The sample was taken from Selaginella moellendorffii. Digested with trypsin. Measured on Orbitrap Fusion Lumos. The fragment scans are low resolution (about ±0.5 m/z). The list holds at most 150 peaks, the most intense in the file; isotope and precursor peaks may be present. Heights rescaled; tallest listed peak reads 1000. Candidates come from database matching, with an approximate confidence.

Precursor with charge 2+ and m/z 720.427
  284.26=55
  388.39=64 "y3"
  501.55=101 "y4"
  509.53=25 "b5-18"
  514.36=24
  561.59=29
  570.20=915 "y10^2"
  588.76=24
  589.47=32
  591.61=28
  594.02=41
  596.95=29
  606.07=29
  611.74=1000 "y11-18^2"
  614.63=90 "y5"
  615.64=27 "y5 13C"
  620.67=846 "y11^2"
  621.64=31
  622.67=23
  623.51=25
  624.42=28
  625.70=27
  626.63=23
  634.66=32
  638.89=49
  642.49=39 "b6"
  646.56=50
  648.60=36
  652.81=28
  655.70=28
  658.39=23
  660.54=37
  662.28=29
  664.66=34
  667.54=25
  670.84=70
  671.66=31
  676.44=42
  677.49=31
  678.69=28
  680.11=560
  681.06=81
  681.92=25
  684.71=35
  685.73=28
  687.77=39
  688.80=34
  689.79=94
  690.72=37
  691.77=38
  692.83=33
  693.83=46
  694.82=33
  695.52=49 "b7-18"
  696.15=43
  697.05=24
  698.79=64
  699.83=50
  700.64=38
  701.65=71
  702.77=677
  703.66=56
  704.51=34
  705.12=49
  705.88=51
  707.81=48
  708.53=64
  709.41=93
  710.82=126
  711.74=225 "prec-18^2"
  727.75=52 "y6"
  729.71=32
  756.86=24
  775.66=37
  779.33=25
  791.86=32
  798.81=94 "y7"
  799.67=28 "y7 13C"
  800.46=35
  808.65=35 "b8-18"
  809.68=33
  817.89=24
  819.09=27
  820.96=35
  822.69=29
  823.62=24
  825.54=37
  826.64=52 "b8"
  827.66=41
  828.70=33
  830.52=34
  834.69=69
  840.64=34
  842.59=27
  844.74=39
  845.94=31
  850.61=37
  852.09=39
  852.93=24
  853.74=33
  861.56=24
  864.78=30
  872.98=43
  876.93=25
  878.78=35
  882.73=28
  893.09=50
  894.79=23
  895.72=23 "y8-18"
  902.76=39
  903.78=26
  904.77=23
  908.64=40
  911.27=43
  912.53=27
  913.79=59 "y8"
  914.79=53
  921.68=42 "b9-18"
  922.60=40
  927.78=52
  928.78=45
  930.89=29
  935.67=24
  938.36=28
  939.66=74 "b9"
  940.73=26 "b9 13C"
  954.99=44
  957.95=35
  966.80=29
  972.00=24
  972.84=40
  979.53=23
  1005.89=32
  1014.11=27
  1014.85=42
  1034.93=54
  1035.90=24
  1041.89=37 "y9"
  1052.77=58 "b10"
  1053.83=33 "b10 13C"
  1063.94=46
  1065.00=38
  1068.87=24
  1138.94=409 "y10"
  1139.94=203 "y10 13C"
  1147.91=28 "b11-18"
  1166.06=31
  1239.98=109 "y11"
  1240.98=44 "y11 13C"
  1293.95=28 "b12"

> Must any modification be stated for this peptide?
None to report.

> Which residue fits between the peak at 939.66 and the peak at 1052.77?
Observed 113.11, residue mass 113.08, matched to leucine or isoleucine (L/I).

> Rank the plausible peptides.
#1 VTTPQDALLLLQK | confident

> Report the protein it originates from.
Protein IRON DEFICIENCY INDUCIBLE 2 (SELMODRAFT_135203, D8T9Y9), residues 75 to 87.

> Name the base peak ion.
For m/z 611.74, the assignment is y11-18^2: the last 11 residues (TPQDALLLLQK), charge 2+ after loss of water.